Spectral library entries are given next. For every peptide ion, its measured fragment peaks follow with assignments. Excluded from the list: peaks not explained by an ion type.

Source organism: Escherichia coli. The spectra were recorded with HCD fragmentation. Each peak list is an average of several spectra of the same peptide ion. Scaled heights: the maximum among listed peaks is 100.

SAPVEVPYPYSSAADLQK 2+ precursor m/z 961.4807
<p m="136.076" h="5"/> immonium Y
<p m="147.113" h="3"/> y1+
<p m="159.077" h="2"/> b2+
<p m="169.097" h="2"/> internal AP
<p m="214.154" h="2"/> internal LQ-CO
<p m="228.134" h="1"/> a3+
<p m="238.117" h="6"/> b3-H2O+
<p m="242.150" h="1"/> internal LQ
<p m="256.128" h="10"/> b3+
<p m="258.145" h="2"/> y2-NH3+
<p m="268.165" h="2"/> internal APV
<p m="275.171" h="2"/> y2+
<p m="327.205" h="3"/> a4+
<p m="337.186" h="13"/> b4-H2O+
<p m="348.155" h="2"/> internal PYS
<p m="355.197" h="6"/> b4+
<p m="388.254" h="3"/> y3+
<p m="397.203" h="2"/> internal APVE
<p m="456.245" h="4"/> a5+
<p m="466.230" h="32"/> b5-H2O+
<p m="484.240" h="20"/> b5+
<p m="503.282" h="4"/> y4+
<p m="540.273" h="3"/> y10++
<p m="555.314" h="6"/> a6+
<p m="565.298" h="16"/> b6-H2O+
<p m="574.321" h="5"/> y5+
<p m="583.309" h="11"/> b6+
<p m="645.358" h="4"/> y6+
<p m="670.331" h="2"/> y12++
<p m="732.394" h="5"/> y7+
<p m="819.422" h="7"/> y8+
<p m="1242.601" h="5"/> y11+
<p m="1321.644" h="4"/> y12-H2O+
<p m="1322.641" h="4"/> y12-H2O+ isotope
<p m="1339.654" h="100"/> y12+
<p m="1438.723" h="10"/> y13+
<p m="1567.765" h="5"/> y14+
Reliability: 0.99

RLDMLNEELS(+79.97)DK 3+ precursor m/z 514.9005
<p m="112.087" h="3"/> immonium R-NH3
<p m="129.102" h="27"/> y1-H2O+
<p m="130.086" h="15"/> y1-NH3+
<p m="147.113" h="24"/> y1+
<p m="262.139" h="6"/> y2+
<p m="331.161" h="20"/> y3-H3PO4+
<p m="368.192" h="4"/> b3-NH3+
<p m="373.135" h="4"/> internal NEE
<p m="385.219" h="100"/> b3+
<p m="429.138" h="5"/> y3+
<p m="444.245" h="43"/> y4-H3PO4+
<p m="573.287" h="12"/> y5-H3PO4+
<p m="601.348" h="17"/> a5+
<p m="629.343" h="28"/> b5+
<p m="702.328" h="11"/> y6-H3PO4+
<p m="715.394" h="3"/> a6+
<p m="743.386" h="17"/> b6+
<p m="816.372" h="12"/> y7-H3PO4+
<p m="844.431" h="4"/> a7+
<p m="855.404" h="4"/> b7-NH3+
<p m="872.428" h="5"/> b7+
Reliability: 0.99

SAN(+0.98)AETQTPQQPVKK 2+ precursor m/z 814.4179
<p m="129.102" h="25"/> y1-H2O+
<p m="131.081" h="13"/> a2+
<p m="147.113" h="11"/> y1+
<p m="159.076" h="45"/> b2+
<p m="274.103" h="10"/> b3+
<p m="275.208" h="18"/> y2+
<p m="316.114" h="10"/> internal N(+0.98)AE
<p m="345.141" h="8"/> b4+
<p m="471.329" h="60"/> y4+
<p m="577.832" h="10"/> y10++
<p m="677.871" h="25"/> y12++
<p m="726.383" h="12"/> y13-H2O++
<p m="735.384" h="41"/> y13++
<p m="805.413" h="20"/> parent-H2O++
<p m="824.498" h="100"/> y7+
<p m="925.547" h="47"/> y8+
<p m="1036.581" h="11"/> y9-NH3+
<p m="1053.608" h="20"/> y9+
<p m="1154.652" h="48"/> y10+
<p m="1283.697" h="28"/> y11+
Reliability: 0.99

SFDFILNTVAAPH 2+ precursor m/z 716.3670
<p m="110.071" h="38"/> immonium H
<p m="120.081" h="83"/> immonium F
<p m="141.102" h="7"/> internal AP-CO
<p m="143.118" h="10"/> internal VA-CO
<p m="156.077" h="49"/> y1+
<p m="169.097" h="7"/> internal AP
<p m="171.113" h="10"/> internal VA
<p m="173.129" h="10"/> internal TV-CO
<p m="183.113" h="7"/> internal TV-H2O
<p m="199.181" h="8"/> internal IL-CO
<p m="200.140" h="6"/> internal LN-CO
<p m="201.124" h="46"/> internal TV
<p m="207.113" h="100"/> a2+
<p m="216.098" h="8"/> internal NT
<p m="227.176" h="7"/> internal IL
<p m="228.134" h="11"/> internal LN
<p m="233.165" h="10"/> internal FI-CO
<p m="235.107" h="72"/> b2+
<p m="242.150" h="7"/> internal VAA
<p m="253.130" h="93"/> y2+
<p m="261.160" h="6"/> internal FI
<p m="297.156" h="6"/> internal NTV-H2O
<p m="311.172" h="7"/> internal LNT-H2O
<p m="315.168" h="7"/> internal NTV
<p m="324.167" h="15"/> y3+
<p m="329.183" h="8"/> internal LNT
<p m="350.135" h="85"/> b3+
<p m="376.187" h="7"/> internal DFI
<p m="386.205" h="7"/> internal NTVA
<p m="395.203" h="13"/> y4+
<p m="469.208" h="11"/> a4+
<p m="497.204" h="9"/> b4+
<p m="709.363" h="7"/> y7+
Reliability: 0.99

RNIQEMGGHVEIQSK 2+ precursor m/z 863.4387
<p m="129.103" h="18"/> y1-H2O+
<p m="234.145" h="17"/> y2+
<p m="344.194" h="18"/> y3-H2O+
<p m="345.178" h="22"/> y3-NH3+
<p m="362.204" h="24"/> y3+
<p m="475.288" h="25"/> y4+
<p m="512.242" h="38"/> b9++
<p m="561.778" h="26"/> b10++
<p m="604.330" h="20"/> y5+
<p m="626.301" h="100"/> b11++
<p m="641.336" h="12"/> b5+
<p m="682.843" h="41"/> b12++
<p m="746.871" h="40"/> b13++
<p m="781.382" h="12"/> b14-H2O++
<p m="790.391" h="14"/> b14++
<p m="854.429" h="34"/> parent-H2O++
<p m="854.929" h="47"/> parent-NH3++
<p m="886.420" h="13"/> b8+
<p m="1023.481" h="17"/> b9+
<p m="1094.555" h="13"/> a10+
<p m="1122.549" h="22"/> b10+
<p m="1251.593" h="40"/> b11+
<p m="1364.677" h="24"/> b12+
Reliability: 0.99